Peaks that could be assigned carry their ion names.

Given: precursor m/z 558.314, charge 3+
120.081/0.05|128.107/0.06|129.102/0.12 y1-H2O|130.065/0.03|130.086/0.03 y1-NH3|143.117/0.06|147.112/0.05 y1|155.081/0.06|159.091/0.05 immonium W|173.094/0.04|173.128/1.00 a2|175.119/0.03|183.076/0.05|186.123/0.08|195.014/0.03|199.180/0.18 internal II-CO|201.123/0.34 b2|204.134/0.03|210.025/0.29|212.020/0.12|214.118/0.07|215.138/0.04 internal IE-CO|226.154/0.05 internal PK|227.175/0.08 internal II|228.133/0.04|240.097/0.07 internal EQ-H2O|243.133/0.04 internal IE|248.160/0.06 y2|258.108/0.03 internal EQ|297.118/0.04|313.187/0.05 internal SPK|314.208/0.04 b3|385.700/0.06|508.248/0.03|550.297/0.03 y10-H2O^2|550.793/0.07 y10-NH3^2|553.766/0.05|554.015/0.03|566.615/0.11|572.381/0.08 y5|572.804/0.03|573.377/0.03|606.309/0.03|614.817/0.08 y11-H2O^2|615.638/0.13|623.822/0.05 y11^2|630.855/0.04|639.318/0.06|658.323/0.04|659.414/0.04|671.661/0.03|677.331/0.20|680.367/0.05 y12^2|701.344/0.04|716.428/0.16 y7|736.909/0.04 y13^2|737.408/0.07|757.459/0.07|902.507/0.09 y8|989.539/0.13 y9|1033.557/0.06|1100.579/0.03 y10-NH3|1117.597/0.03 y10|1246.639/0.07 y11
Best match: TVIIEQSWGSPKVTK
ID confidence: high, 99%
PTMs: none | Matched intensity: 58% | Cleavages seen: 10 of 14 | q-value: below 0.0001 | Order not shown by the fragments: T1-V2, G9-S10, P11-V13

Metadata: Organisms in this study: Homo sapiens and Mus musculus. Peptides were generated by digestion with trypsin. MS used: Q Exactive.